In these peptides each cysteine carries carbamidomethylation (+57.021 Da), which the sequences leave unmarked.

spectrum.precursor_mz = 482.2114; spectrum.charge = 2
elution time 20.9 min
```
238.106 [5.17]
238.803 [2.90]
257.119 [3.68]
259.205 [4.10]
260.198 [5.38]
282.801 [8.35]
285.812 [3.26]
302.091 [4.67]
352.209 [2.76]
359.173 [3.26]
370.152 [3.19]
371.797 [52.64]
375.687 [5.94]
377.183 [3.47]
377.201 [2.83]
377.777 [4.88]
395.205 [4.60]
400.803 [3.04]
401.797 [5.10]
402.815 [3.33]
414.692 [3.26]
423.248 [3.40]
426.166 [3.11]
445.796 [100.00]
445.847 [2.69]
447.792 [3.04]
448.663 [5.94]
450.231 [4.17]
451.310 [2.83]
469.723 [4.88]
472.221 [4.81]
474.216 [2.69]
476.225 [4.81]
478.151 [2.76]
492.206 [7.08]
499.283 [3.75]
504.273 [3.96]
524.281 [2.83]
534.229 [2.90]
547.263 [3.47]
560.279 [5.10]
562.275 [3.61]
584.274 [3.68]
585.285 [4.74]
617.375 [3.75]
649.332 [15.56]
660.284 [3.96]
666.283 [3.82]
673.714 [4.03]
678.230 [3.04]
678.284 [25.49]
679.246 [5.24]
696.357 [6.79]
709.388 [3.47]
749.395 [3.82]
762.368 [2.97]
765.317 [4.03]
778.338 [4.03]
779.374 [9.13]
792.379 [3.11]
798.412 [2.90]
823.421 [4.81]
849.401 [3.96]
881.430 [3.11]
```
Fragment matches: 377.183 -> y3 | 492.206 -> y4 | 678.284 -> y5 | 472.221 -> b4 | 359.173 -> y3-H2O | 660.284 -> y5-H2O
Best match: DAVWDSDR
P(correct): 0.90
Mods: none; Molecular formula: C40H58N12O16; Calculated mass: 962.4094 Da; From protein: Adenylosuccinate lyase (CCNA_02572, A0A0H3CCG5); Location: 54-61; Neutral mass: 962.408 Da; Order not shown by the fragments: D1-V3, S6-R8

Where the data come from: The sample was taken from Caulobacter vibrioides NA1000. The sample: strain: NA1000; medium: PYE. The sample was digested using trypsin. The mass spectrometer was timsTOF Pro.